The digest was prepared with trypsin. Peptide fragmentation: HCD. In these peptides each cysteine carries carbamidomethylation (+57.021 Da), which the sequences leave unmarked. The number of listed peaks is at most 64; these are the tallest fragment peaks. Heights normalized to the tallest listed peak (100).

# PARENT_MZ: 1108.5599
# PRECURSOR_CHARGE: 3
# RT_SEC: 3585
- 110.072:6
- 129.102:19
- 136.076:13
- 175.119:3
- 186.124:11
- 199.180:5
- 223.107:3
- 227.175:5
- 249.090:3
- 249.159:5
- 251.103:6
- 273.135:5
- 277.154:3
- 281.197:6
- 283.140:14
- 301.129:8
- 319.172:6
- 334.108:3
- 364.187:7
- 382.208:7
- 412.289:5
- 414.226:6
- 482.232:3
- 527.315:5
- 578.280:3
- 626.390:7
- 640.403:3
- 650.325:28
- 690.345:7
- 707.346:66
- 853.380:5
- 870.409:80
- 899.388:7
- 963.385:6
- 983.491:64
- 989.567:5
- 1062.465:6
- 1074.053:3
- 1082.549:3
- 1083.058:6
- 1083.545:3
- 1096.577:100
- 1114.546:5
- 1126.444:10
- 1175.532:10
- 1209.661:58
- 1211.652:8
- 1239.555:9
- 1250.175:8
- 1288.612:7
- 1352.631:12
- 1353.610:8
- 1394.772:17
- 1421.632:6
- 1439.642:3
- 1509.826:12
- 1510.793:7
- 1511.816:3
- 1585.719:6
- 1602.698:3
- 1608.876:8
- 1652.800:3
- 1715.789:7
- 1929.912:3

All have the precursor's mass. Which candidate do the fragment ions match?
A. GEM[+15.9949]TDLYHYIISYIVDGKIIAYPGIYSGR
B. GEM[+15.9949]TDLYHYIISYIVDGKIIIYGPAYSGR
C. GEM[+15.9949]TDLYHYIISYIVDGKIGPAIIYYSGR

Result: B, GEM[+15.9949]TDLYHYIISYIVDGKIIIYGPAYSGR. b and y ions that find a matching peak: 19 for A, 22 for B and 18 for C.

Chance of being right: 99%
Peak identities: y1 175.12, y3 319.17, y4 482.23, y6 650.33, y7 707.35, y8 870.41, y9 983.49, y10 1096.58, y11 1209.66, y13 1394.77, y14 1509.83, y15 1608.88, b3 334.11, b8 963.39, b9 1126.44, b10 1239.56, b11 1352.63, b12 1439.64, b13 1602.70, b14 1715.79, b16 1929.91, b19++ 1114.55, y8-NH3 853.38, b8-CH4SO 899.39, b10-CH4SO 1175.53, b11-CH4SO 1288.61, b12-H2O 1421.63, GK internal 186.12, II-CO internal 199.18, SY-CO internal 223.11, II internal 227.18, M[+15.9949]T internal 249.09, LY-CO internal 249.16, SY internal 251.10, YH-CO internal 273.14, LY internal 277.15, YH internal 301.13, ISY internal 364.19, GKII internal 412.29, imm(H) 110.07, imm(Y) 136.08